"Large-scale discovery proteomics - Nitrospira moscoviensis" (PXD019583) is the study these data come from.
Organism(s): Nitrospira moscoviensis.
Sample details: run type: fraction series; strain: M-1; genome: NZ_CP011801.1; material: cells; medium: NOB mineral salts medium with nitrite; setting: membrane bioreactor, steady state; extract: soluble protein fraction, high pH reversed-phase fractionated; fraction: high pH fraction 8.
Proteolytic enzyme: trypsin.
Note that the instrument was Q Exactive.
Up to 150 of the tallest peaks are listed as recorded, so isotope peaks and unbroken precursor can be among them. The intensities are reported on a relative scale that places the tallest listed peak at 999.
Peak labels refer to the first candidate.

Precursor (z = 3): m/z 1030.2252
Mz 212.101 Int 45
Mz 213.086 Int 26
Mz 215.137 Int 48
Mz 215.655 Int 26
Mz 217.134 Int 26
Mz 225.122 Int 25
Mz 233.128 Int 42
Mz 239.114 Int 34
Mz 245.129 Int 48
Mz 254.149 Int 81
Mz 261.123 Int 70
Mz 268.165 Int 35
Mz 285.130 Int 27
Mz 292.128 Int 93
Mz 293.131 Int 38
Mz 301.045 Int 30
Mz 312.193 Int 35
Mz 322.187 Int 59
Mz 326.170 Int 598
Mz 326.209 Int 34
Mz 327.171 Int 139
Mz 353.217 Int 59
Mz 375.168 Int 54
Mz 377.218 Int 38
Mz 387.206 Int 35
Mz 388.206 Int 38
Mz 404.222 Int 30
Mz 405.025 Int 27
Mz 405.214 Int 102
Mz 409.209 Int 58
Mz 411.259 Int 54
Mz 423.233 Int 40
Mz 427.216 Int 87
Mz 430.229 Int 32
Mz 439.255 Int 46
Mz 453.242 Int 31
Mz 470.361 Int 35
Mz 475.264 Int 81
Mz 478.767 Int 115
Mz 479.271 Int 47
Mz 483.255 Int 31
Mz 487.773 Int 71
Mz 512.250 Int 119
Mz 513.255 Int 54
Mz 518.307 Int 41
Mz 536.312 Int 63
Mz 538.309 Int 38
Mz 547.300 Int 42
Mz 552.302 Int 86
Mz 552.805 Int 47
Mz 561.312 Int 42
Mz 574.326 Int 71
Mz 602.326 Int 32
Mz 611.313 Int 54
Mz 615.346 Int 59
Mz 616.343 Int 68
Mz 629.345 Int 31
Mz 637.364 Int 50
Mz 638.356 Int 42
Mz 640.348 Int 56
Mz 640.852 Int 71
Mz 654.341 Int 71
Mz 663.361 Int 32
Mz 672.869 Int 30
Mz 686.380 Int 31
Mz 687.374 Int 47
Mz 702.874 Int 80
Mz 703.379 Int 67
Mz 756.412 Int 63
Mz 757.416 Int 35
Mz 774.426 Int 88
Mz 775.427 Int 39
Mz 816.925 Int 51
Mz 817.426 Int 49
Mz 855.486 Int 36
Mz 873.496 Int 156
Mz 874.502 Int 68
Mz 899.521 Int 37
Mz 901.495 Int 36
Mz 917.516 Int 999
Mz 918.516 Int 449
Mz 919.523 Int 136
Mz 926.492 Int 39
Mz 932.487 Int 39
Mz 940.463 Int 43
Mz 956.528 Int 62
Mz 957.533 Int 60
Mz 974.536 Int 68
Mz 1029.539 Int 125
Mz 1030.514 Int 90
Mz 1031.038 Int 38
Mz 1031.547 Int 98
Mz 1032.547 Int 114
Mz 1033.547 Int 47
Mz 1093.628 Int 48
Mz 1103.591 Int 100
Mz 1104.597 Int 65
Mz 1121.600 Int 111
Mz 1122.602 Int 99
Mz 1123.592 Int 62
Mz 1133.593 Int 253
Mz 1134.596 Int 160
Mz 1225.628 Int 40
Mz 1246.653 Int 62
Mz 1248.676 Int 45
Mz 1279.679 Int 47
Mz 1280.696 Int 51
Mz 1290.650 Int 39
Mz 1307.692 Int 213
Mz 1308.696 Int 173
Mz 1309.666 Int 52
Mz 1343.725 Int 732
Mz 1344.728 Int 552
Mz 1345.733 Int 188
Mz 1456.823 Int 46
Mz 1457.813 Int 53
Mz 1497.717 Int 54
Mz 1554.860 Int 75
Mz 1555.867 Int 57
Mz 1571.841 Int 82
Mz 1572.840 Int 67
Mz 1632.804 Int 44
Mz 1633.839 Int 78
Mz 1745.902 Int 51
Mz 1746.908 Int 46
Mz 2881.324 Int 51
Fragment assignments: 404.222 (y4) | 475.264 (y5) | 574.326 (y6) | 917.516 (y9) | 1032.547 (y10) | 1133.593 (y11) | 1246.653 (y12) | 1343.725 (y13) | 1456.823 (y14) | 1571.841 (y15) | 322.187 (b3) | 423.233 (b4) | 536.312 (b5) | 637.364 (b6) | 774.426 (b7) | 873.496 (b8) | 974.536 (b9) | 487.773 (b9^2) | 1121.600 (b10) | 561.312 (b10^2) | 1307.692 (b11) | 654.341 (b11^2) | 702.874 (b12^2) | 816.925 (b14^2) | 1745.902 (b15) | 387.206 (y4-17) | 899.521 (y9-18) | 663.361 (y13-18^2) | 518.307 (b5-18) | 756.412 (b7-18) | 855.486 (b8-18) | 956.528 (b9-18) | 478.767 (b9-18^2) | 1103.591 (b10-18) | 552.302 (b10-18^2) | 213.086 (internal-DP) | 215.137 (internal-TI) | 217.134 (internal-PF-28) | 239.114 (internal-HT) | 245.129 (internal-PF) | 312.193 (internal-PIT) | 326.170 (internal-PID) | 427.216 (internal-PITD) | 439.255 (internal-PIDI) | 453.242 (internal-HTIT) | 512.250 (internal-WPID) | 615.346 (internal-PFVVAT) | 327.171 (internal-PID isotope) | 479.271 (b9-18^2 isotope) | 513.255 (internal-WPID isotope) | 552.805 (b10-18^2 isotope) | 703.379 (b12^2 isotope) | 757.416 (b7-18 isotope) | 775.427 (b7 isotope) | 817.426 (b14^2 isotope) | 874.502 (b8 isotope) | 918.516 (y9 isotope) | 919.523 (y9 2nd isotope) | 957.533 (b9-18 isotope) | 1033.547 (y10 isotope) | 1104.597 (b10-18 isotope) | 1122.602 (b10 isotope) | 1134.596 (y11 isotope) | 1308.696 (b11 isotope) | 1344.728 (y13 isotope) | 1345.733 (y13 2nd isotope) | 1457.813 (y14 isotope) | 1572.840 (y15 isotope) | 1746.908 (b15 isotope)
Rank 1: LAHTITHVTFWPIDIPITDPFVVATGAR
Confidence: 99%
PTMs: none | Theoretical neutral mass: 3087.6546 Da | Error: -0.3 ppm | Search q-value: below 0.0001 | Neutral mass: 3087.654 Da